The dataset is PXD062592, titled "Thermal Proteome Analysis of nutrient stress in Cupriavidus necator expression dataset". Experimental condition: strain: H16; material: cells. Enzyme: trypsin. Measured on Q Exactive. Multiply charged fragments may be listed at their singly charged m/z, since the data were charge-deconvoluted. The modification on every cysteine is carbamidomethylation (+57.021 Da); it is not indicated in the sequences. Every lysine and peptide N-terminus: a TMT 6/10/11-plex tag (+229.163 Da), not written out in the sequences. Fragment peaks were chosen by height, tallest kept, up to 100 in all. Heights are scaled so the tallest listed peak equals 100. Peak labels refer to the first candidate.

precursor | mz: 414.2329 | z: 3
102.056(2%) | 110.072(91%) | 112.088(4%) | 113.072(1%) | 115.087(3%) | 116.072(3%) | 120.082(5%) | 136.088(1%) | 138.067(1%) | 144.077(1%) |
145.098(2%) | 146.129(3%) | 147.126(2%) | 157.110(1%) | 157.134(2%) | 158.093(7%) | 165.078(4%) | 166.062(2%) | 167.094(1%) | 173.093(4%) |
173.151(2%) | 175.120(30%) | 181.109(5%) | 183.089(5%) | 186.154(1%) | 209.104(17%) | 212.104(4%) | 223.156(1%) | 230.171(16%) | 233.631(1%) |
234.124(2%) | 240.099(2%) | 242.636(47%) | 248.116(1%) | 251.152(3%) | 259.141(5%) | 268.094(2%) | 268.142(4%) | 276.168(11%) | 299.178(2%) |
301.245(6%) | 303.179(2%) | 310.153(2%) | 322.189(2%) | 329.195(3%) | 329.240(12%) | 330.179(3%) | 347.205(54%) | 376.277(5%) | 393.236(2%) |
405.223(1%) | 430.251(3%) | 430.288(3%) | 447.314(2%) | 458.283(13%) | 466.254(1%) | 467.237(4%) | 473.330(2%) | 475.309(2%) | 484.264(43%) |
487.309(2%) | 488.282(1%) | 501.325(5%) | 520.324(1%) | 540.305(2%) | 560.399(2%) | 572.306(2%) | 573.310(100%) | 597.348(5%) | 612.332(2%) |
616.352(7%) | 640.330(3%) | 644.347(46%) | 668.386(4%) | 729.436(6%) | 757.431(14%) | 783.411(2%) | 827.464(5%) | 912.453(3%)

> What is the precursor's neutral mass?
The value is 1239.677 Da, the product of (m/z − 1.00728) and 3.

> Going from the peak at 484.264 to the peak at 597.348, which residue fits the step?
Spacing 113.084 -> leucine or isoleucine (L/I), residue mass 113.084.

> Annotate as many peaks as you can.
102.056 (Imm-E); 110.072 (Imm-H); 112.088 (Imm-R-NH3); 145.098 (int AT-CO); 157.110 (y1-H2O); 158.093 (y1-NH3); 173.093 (int AT); 175.120 (y1); 181.109 (int HA-CO); 209.104 (int HA); 223.156 (int LH-CO); 230.171 (intact tag); 233.631 (y4-H2O++); 234.124 (y4-NH3++); 242.636 (y4++); 251.152 (int LH); 259.141 (y2-NH3); 276.168 (y2); 299.178 (y5++); 301.245 (a1); 310.153 (int HAT); 322.189 (int ALH); 329.195 (y3-H2O); 329.240 (b1); 330.179 (y3-NH3); 347.205 (y3); 430.288 (a2); 458.283 (b2); 466.254 (y4-H2O); 467.237 (y4-NH3); 484.264 (y4); 573.310 (b3); 597.348 (y5); 616.352 (a4); 644.347 (b4); 668.386 (y6); 729.436 (a5); 757.431 (b5); 783.411 (y7); 912.453 (y8)

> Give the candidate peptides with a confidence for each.
VEDALHATR (confident)

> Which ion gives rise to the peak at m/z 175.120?
At m/z 175.120: y1, corresponding to the last residue (R), charge 1+.